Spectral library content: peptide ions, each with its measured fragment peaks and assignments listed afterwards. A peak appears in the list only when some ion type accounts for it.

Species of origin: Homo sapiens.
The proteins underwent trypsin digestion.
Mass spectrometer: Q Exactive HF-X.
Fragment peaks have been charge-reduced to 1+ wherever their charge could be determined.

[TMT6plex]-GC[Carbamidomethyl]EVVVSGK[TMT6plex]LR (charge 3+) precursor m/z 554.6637
<pre>
102.055, 17 = imm E;
112.087, 7 = imm R-NH3;
133.043, 11 = imm C(cam);
158.093, 9 = y1-NH3;
175.119, 55 = y1;
230.171, 86 = intact tag;
287.192, 11 = b1;
447.223, 22 = b2;
502.320, 8 = internal SGK[TMT6plex];
548.271, 21 = a3;
576.266, 100 = b3;
647.340, 12 = a4;
675.335, 80 = b4;
685.458, 8 = y4-NH3;
702.484, 10 = y4;
772.491, 13 = y5-NH3;
774.404, 41 = b5;
789.517, 39 = y5;
871.560, 9 = y6-NH3;
888.588, 12 = y6;
987.653, 8 = y7;
1086.723, 13 = y8;
1215.765, 5 = y9;
1375.792, 32 = y10
</pre>
Match confidence: high

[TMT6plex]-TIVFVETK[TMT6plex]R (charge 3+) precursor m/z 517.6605
<pre>
102.055, 2 = imm E;
112.087, 3 = imm R-NH3;
120.081, 17 = imm F;
158.093, 3 = y1-NH3;
175.119, 19 = y1;
230.171, 27 = intact tag;
266.692, 2 = y2++;
303.224, 3 = a1;
331.219, 9 = b1;
416.308, 2 = a2;
431.272, 2 = y5++;
444.303, 19 = b2;
515.352, 2 = y2-NH3;
543.372, 26 = b3;
616.400, 5 = y3-NH3;
633.426, 13 = y3;
662.446, 2 = a4;
690.442, 19 = b4;
745.443, 6 = y4-NH3;
762.472, 2 = y4;
789.510, 4 = b5;
844.512, 3 = y5-NH3;
861.538, 5 = y5;
918.552, 4 = b6;
991.582, 3 = y6-NH3;
1008.607, 12 = y6;
1107.675, 12 = y7;
1220.760, 7 = y8;
1550.971, 100 = parent
</pre>
Match confidence: high